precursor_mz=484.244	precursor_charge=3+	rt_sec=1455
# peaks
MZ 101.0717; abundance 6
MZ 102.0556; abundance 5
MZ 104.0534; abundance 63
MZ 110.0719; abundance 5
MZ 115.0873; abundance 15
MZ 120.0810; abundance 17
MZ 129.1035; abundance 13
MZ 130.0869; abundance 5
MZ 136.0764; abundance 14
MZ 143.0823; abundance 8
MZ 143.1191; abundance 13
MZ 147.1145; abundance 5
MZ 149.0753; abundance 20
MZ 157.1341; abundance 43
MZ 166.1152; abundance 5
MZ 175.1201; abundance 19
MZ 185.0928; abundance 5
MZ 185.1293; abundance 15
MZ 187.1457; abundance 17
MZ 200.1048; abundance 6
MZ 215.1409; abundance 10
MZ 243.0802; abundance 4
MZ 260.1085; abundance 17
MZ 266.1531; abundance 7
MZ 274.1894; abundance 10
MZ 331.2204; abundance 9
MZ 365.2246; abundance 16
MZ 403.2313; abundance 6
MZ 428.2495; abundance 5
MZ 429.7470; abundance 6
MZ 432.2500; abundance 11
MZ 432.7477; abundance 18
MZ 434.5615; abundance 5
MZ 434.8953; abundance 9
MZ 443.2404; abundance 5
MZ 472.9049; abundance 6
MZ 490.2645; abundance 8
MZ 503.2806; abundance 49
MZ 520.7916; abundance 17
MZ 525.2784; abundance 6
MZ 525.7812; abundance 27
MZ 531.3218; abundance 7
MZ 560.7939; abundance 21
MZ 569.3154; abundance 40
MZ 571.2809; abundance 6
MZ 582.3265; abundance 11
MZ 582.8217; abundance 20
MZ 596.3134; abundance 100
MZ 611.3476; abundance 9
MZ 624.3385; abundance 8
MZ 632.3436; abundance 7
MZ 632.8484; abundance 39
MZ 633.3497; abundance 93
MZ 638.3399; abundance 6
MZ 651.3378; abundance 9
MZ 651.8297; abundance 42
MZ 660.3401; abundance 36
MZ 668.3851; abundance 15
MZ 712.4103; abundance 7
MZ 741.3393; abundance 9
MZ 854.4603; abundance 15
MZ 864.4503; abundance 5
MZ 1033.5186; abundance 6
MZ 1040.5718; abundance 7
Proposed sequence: MQADFEGVLERR (confidence 0.99)
Elemental formula: C61H99N19O20S; Calculated mass: 1449.7034 Da; Matched intensity: 42%; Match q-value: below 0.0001; Source protein: CO-methylating acetyl-CoA synthase (DEACI_1304, A0A8S0WGF2)
What each peak is: imm. Q = 101.07, imm. E = 102.06, imm. M = 104.05, imm. F = 120.08, y2++ = 166.12, y1 = 175.12, internal-QA = 200.10, b2-NH3 = 243.08, b2 = 260.11, y2 = 331.22, y6++ = 365.22, y7++ = 429.75, y3-NH3 = 443.24, y8++ = 503.28, y9++ = 560.79, y10++ = 596.31, y11-H2O++ = 651.34, y11-NH3++ = 651.83, y11++ = 660.34, y6-NH3 = 712.41

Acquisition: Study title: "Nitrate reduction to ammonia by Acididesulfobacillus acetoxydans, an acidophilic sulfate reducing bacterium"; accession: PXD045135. Sample: Acididesulfobacillus acetoxydans. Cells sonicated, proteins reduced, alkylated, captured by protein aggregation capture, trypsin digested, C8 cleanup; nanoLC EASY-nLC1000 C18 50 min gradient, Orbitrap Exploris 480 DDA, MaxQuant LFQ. Sample conditions: strain: DSM 29876; material: cells; medium: anoxic basal medium with glycerol and yeast extract; time: mid-exponential phase; treatment: nitrate as electron acceptor (20 mM nitrate). Digestion of the proteins employed trypsin. The measurements used Orbitrap Exploris 480 as the mass spectrometer and HCD for fragmentation.